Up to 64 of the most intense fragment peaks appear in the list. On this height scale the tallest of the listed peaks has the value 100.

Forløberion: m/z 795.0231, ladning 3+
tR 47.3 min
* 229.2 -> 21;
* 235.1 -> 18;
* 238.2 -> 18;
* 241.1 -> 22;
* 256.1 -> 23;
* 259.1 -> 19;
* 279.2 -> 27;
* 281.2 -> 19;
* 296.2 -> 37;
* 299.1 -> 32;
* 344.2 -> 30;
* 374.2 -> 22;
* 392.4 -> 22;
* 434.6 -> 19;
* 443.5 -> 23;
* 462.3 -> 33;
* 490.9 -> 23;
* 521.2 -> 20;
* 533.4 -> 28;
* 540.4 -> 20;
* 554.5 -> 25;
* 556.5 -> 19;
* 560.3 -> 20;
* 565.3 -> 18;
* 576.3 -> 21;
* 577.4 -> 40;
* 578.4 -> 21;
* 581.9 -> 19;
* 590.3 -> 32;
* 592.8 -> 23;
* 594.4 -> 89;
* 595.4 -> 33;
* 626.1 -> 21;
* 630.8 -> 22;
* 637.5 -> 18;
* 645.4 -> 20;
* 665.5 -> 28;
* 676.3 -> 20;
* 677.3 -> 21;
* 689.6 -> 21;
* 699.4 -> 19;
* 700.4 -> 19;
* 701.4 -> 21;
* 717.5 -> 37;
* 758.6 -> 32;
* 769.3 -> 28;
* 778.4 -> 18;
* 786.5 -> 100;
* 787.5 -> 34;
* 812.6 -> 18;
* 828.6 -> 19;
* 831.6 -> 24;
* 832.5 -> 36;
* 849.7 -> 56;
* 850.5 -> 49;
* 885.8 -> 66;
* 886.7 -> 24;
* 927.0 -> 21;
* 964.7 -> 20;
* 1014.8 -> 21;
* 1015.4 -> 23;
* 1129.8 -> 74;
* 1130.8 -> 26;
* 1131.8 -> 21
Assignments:
y2 +YN: 296.2
y5 +PSN: 594.4
y6 +A: 665.5
y8 +PS: 849.7
b5: 533.4
b6 +G: 590.3
b7²⁺ +P: 344.2
b8 +V: 786.5
b9 +V: 885.8
b9²⁺: 443.5
b10 +E: 1014.8
b11 +D: 1129.8
b11²⁺: 565.3
y2-NH3: 279.2
y5-H2O: 576.3
b11-H2O²⁺: 556.5
y5 isotope: 595.4
b8 isotope: 787.5
b9 isotope: 886.7
b11 isotope: 1130.8
Likeliest peptide: KETSSGPVVEDFEEPSAPSNYN 0.99
Mods: none
Molecular formula: C102H151N25O41
Theoretical neutral mass: 2382.0499 Da
Bonds covered: 11 of 21
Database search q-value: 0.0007
Measured neutral mass: 2382.047 Da

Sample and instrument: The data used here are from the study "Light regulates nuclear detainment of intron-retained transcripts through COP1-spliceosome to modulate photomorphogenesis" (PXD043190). The sample comes from Arabidopsis thaliana. The protease here was trypsin. Run on Orbitrap Fusion, fragmented with HCD. Fragments were measured at unit resolution, so match them within 0.5 m/z.